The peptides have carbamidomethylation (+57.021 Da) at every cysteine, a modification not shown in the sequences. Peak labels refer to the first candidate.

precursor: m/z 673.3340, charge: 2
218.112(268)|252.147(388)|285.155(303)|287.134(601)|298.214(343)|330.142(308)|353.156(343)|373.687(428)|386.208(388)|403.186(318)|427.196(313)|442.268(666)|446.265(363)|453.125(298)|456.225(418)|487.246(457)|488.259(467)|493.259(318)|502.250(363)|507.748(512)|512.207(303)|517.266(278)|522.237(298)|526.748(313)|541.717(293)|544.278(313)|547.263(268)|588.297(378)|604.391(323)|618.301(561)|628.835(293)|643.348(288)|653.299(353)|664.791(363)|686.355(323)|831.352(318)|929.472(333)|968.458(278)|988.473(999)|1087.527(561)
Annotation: 218.112 y3, 386.208 b4, 487.246 b5
Suggested sequence: SLGQTPTAATAEGAA [0.60]
Measured neutral mass: 1344.653 Da

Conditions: The biological source of the sample is Caulobacter vibrioides NA1000. The sample: strain: NA1000; medium: PYE. The proteins were cleaved with trypsin. Instrument of acquisition: timsTOF Pro.